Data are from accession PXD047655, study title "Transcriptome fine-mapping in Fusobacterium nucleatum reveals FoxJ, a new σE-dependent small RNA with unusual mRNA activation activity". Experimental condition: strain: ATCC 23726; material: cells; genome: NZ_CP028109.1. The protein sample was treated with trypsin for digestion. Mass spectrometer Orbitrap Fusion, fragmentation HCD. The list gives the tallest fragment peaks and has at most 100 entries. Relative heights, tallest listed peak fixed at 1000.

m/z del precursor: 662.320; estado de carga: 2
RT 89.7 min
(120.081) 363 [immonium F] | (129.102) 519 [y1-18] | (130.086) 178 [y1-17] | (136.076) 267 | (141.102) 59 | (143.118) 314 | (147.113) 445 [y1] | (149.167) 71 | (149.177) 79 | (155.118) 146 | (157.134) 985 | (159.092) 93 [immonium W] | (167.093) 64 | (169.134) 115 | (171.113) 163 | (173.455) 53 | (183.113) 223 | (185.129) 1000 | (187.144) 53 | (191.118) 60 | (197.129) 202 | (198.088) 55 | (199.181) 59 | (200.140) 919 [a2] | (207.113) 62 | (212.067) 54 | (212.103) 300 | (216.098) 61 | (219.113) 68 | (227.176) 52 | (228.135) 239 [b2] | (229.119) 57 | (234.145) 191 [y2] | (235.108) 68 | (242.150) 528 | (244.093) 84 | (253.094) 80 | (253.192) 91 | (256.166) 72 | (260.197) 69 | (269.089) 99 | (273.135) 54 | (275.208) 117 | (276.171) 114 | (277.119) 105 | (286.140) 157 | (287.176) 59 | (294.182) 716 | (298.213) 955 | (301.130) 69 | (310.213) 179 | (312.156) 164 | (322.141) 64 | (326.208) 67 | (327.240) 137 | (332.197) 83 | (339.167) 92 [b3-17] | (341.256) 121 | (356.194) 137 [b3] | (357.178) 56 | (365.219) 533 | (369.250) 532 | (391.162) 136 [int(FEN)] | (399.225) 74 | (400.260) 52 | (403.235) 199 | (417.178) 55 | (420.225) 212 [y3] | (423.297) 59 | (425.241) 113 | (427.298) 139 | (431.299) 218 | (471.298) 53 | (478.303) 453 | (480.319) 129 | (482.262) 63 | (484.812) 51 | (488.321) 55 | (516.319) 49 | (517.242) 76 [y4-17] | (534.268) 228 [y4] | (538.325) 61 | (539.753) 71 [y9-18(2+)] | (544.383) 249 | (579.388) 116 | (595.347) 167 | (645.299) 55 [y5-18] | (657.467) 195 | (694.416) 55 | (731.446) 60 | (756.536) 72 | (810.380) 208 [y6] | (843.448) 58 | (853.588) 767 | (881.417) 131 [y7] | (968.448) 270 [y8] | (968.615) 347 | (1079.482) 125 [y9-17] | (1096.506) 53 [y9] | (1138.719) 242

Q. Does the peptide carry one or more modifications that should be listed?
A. No, nothing to report.

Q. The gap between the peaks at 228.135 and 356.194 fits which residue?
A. Delta = 128.059; match: glutamine (Q) (residue mass 128.059).

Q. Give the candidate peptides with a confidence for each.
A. NLQSAFENWSK
P(correct): 0.99
Not ruled out: none

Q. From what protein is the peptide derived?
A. FAD-dependent protein C-terminal domain-containing protein (HMPREF0397_1580, D5REE5), residues 446 to 456.